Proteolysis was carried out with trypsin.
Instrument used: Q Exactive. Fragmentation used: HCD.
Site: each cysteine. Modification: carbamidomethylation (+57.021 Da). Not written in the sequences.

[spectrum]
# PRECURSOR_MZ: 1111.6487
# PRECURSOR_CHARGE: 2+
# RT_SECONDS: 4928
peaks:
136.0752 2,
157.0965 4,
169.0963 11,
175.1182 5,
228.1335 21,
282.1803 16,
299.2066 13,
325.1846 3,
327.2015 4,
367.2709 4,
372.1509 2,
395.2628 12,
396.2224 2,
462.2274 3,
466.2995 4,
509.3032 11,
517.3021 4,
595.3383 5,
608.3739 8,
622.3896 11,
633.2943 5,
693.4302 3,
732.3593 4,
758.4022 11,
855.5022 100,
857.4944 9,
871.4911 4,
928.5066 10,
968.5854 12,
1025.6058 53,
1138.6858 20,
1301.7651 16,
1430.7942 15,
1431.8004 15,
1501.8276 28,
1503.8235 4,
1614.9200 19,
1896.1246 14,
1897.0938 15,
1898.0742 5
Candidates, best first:
1. VGAVPAIIAEYLGIPQLTQLR (very strong, 99%)
Modifications: none; Molecular formula: C103H172N26O28; Monoisotopic mass: 2221.2834 Da; Mass error: -0.3 ppm; Bonds covered: 12 of 20; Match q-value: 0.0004; Precursor neutral mass: 2221.283 Da; Order not shown by the fragments: V1-G2, P5-I7, E10-Y11, P15-L17, T18-L20
Annotated peaks:
136.0752: imm. Y
157.0965: b2
169.0963: internal PA
175.1182: y1
228.1335: b3
282.1803: internal PAI
299.2066: a4
325.1846: internal GAVP
327.2015: b4
395.2628: internal PAII
396.2224: internal GIPQ
466.2995: internal PAIIA
517.3021: y4
595.3383: internal PAIIAE
608.3739: b7
855.5022: y7
968.5854: y8
1025.6058: y9
1138.6858: y10
1430.7942: y12
1431.8004: y12 13C
1501.8276: y13
1614.9200: y14